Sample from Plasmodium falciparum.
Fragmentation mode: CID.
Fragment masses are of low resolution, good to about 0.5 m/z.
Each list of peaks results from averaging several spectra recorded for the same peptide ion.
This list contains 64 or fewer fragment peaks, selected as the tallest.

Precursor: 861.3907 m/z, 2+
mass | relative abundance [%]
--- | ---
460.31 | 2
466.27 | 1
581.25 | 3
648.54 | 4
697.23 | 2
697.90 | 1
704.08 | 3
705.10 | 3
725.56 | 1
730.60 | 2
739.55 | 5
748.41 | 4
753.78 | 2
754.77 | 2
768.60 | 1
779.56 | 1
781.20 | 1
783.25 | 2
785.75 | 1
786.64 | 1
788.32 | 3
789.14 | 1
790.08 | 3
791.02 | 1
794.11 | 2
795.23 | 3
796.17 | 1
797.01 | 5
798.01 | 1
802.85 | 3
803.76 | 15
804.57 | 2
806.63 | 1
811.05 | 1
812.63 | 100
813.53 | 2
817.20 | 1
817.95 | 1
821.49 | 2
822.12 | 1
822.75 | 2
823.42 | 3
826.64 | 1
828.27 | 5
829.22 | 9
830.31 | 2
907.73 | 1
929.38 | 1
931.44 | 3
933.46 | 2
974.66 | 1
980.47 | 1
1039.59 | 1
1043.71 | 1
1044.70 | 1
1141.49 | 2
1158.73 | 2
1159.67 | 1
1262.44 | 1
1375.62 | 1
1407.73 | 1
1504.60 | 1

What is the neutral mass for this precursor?
1720.767 Da; that is (m/z − 1.00728) times 2.

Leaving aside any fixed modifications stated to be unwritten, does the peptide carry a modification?
Yes, it bears phosphorylation on S6.

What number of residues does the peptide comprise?
Its length is 14 residues.

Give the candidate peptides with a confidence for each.
  SQLHDS[Phospho]KQEELEAK [very strong, 99%]

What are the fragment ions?
b5	581.25
y11-H3PO4^2	648.54
y11^2	697.23
b12-H3PO4^2	704.08
b13-H3PO4^2	739.55
b6	748.41
y12^2	753.78
b13^2	788.32
precursor-H3PO4^2	812.63
y7-H2O	828.27
y7-NH3	829.22
y7-NH3 M+1	830.31

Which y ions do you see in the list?
y11 and y12.

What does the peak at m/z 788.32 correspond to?
m/z 788.32 corresponds to b13^2, i.e. the first 13 residues (SQLHDSKQEELEA), charge 2+.

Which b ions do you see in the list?
b5, b6 and b13.